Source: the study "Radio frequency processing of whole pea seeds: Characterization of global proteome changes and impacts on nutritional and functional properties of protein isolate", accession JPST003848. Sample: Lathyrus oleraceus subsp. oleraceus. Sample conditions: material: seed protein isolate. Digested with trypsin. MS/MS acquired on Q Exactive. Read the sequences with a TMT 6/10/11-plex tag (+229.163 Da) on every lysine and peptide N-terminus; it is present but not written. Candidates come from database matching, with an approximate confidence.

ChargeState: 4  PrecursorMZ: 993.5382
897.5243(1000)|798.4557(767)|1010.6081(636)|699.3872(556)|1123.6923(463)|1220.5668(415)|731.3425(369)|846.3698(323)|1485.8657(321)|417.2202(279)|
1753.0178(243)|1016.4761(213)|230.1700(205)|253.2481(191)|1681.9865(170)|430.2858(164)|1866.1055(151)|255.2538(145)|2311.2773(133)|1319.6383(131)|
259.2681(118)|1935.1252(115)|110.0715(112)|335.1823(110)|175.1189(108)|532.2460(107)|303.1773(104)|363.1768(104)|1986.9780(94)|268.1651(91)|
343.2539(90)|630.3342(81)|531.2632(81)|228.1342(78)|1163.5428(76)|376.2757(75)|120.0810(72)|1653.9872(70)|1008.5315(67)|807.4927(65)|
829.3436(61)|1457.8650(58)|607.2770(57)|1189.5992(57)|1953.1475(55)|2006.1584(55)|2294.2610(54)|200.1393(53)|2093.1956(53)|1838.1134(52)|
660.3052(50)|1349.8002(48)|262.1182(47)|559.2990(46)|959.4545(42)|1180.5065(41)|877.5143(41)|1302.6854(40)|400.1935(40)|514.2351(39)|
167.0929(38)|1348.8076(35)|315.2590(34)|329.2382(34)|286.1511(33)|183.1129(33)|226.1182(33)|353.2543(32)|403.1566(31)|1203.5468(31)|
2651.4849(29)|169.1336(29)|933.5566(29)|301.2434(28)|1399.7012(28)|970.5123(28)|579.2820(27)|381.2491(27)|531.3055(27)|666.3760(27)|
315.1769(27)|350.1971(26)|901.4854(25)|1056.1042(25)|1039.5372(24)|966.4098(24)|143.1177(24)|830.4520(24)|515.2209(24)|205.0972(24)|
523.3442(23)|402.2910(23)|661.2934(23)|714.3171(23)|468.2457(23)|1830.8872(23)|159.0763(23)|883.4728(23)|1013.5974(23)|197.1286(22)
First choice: LSPGDVVIIPAGHPVAISASSNLNLVGFGIN[Deamidated]AENNQR
Estimated confidence: probable
Molecular formula: C172[13C]4H285N48[15N]O55; Mass error: +3.1 ppm; Matched intensity: 81%; Cleavages seen: 26 of 36; Observed mass: 3970.124 Da
Explained peaks:
b7 897.5243
b6 798.4557
b8 1010.6081
b5 699.3872
b9 1123.6923
y11 1220.5668
y6 731.3425
y7 846.3698
b13 1485.8657
y3 417.2202
b16 1753.0178
y9 1016.4761
tag ion 230.1700
b15 1681.9865
b2 430.2858
b17 1866.1055
y12 1319.6383
b18-H2O 1935.1252
imm. H 110.0715
y1 175.1189
y2 303.1773
internal PAGH 363.1768
internal PVA 268.1651
b1 343.2539
y4 531.2632
internal NL 228.1342
y10 1163.5428
imm. F 120.0810
a15 1653.9872
y7-NH3 829.3436
a13 1457.8650
b18 1953.1475
b19-H2O 2006.1584
b22-H2O 2294.2610
internal NL-CO 200.1393
b20-H2O 2093.1956
a17 1838.1134
y5 660.3052
b12+i 1349.8002
internal GFG 262.1182
internal PAGHPV 559.2990
y8 959.4545
y3-NH3 400.1935
y4-NH3 514.2351
b12 1348.8076
a1 315.2590
y2-NH3 286.1511
internal PAG 226.1182
y11-NH3 1203.5468
internal PV-CO 169.1336
b17^2 933.5566
internal PVAI 381.2491
b20^2 1056.1042
internal GF 205.0972
a2 402.2910
y6-NH3 714.3171
internal PGDVV 468.2457
internal SA 159.0763
internal PV 197.1286